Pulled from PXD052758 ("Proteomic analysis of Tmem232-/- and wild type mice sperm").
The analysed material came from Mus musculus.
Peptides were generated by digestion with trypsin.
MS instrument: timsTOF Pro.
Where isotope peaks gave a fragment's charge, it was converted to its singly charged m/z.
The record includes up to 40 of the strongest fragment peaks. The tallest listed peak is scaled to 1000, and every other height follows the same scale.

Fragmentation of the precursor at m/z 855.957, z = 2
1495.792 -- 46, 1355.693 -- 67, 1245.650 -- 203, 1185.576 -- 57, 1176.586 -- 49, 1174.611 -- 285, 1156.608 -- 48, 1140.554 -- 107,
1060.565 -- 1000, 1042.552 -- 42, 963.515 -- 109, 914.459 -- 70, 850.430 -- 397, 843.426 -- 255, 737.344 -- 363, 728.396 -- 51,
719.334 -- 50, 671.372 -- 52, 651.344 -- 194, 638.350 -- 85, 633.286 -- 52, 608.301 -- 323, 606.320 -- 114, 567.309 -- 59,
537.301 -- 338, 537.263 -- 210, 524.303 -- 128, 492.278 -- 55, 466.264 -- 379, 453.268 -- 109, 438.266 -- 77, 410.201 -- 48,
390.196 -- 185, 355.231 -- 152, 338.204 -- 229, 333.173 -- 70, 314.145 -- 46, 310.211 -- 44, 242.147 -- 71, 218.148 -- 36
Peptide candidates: unknown